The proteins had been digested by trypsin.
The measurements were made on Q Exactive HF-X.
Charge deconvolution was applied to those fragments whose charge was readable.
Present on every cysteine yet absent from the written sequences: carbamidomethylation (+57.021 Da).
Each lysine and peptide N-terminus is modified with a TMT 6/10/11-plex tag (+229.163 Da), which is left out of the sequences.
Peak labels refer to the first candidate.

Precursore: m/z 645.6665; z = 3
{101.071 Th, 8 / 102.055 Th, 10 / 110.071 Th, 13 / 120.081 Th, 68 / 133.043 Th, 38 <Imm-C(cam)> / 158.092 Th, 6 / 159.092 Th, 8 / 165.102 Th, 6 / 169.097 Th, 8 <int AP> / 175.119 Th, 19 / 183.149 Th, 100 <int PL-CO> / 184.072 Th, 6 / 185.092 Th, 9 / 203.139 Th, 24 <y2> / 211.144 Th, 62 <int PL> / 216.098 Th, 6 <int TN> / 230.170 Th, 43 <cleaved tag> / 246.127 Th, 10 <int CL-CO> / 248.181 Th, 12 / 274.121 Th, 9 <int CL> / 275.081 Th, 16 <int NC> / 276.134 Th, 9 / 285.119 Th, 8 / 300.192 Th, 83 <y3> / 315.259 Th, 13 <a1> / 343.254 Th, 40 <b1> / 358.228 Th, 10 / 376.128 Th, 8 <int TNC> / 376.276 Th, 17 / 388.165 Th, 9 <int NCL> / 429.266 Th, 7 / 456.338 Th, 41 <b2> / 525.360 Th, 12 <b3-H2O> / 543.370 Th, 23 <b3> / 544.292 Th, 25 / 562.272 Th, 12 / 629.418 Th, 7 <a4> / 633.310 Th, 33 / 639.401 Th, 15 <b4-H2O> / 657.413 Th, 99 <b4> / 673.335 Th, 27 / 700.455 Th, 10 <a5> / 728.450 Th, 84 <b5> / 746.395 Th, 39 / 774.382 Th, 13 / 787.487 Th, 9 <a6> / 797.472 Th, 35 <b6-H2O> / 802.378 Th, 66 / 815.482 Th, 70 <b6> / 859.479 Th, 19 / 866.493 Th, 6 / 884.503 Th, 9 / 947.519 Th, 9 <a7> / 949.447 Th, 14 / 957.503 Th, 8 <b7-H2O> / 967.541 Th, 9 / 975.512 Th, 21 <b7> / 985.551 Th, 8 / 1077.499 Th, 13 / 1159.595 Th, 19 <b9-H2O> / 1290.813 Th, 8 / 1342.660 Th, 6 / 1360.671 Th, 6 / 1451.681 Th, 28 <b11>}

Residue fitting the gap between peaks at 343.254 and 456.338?
The gap amounts to 113.084; the matching residue is leucine or isoleucine (L/I) at residue mass 113.084.

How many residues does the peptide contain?
The peptide has 16 residues.

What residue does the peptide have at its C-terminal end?
Alanine (A).

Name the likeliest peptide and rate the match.
- IISNASCTTNCLAPLA | very strong, 99%

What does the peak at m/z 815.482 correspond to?
m/z 815.482 = b6; the first 6 residues (IISNAS), charge 1+.

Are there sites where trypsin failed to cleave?
Count: 0.

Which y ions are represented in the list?
y2 and y3.

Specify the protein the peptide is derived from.
Glyceraldehyde-3-phosphate dehydrogenase (GAPDH, P04406), residues 146 to 161.